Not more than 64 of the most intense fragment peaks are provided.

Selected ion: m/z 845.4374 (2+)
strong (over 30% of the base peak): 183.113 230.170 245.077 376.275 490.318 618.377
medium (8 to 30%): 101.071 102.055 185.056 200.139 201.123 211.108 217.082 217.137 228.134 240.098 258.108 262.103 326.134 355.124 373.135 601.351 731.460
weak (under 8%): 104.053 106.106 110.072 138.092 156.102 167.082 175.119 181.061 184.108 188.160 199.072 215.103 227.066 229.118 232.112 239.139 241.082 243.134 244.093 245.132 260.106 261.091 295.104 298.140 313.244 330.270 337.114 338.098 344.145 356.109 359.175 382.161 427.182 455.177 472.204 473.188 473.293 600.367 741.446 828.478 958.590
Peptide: EVDEQMLNIQNK[+229.1629] (near certain, 99%)
Modified residues: a TMT 6/10/11-plex tag on K12; Chemical formula: C68[13C]4H121N18[15N]O25S; Theoretical neutral mass: 1688.8606 Da; Mass error: -0.2 ppm; Share of listed intensity explained: 55%; Bond coverage: 8 of 11; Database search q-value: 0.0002; Neutral mass: 1688.860 Da; Residues whose order the peaks leave open: E1-V2, Q5-M6, L7-N8
Explained peaks: 101.07 = imm. Q | 102.06 = a1+ | 104.05 = imm. M | 201.12 = a2+ | 211.11 = b2-H2O+ | 229.12 = b2+ | 230.17 = cleaved tag | 326.13 = b3-H2O+ | 344.15 = b3+ | 355.12 = internal-DEQ-H2O | 359.18 = internal-MLN | 373.14 = internal-DEQ | 376.28 = y1+ | 455.18 = b4-H2O+ | 472.20 = internal-VDEQ | 473.19 = b4+ | 473.29 = y2-NH3+ | 490.32 = y2+ | 600.37 = y3-H2O+ | 601.35 = y3-NH3+ | 618.38 = y3+ | 731.46 = y4+ | 828.48 = y5-NH3+ | 958.59 = y6+

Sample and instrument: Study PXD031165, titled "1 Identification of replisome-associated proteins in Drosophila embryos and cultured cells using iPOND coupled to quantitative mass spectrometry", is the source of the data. The sample material stems from Drosophila melanogaster. Sample conditions: material: whole embryos; time: 3-5 h after egg laying (post-MZT); extract: iPOND streptavidin pull-down of EdU-labelled nascent chromatin; multiplexed conditions: EdU pulse and thymidine chase replicates. Protease for the digest: trypsin. Fragmentation type: HCD.